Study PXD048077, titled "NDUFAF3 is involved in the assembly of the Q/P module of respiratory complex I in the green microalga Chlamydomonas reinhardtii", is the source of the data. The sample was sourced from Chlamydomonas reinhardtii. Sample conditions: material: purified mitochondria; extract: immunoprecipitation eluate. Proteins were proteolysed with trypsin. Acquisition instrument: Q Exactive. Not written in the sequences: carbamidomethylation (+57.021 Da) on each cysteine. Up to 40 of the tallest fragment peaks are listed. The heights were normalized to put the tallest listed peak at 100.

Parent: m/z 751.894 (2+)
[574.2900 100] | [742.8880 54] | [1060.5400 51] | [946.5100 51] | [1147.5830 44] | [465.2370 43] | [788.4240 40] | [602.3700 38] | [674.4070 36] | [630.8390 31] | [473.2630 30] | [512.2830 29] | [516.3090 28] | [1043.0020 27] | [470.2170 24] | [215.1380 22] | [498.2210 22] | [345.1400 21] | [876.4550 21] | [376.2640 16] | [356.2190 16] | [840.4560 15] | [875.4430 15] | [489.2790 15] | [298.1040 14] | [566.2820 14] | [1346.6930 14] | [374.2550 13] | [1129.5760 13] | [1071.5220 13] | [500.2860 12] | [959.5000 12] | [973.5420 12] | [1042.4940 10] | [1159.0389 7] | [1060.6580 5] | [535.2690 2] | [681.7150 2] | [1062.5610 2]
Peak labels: y3 = 374.2550; y4 = 489.2790; y5 = 602.3700; y7 = 788.4240; y8 = 875.4430; y9 = 946.5100; y10 = 1060.5400; y11 = 1147.5830; y11^2+ = 574.2900; y12^2+ = 630.8390; b3 = 356.2190; y9-17^2+ = 465.2370; y11-18 = 1129.5760; a2 = 215.1380; p-18^2+ = 742.8880; ASDA internal = 345.1400
Matches:
  ELISNASDALDKAR: very high, 99%
Monoisotopic mass: 1501.7736 Da
Intensity explained: 61%
Bonds covered: 9 of 13
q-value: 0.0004
Taxon: Chlamydomonas reinhardtii
Order taken from the database: E1-L2, D8-A9, K12-R14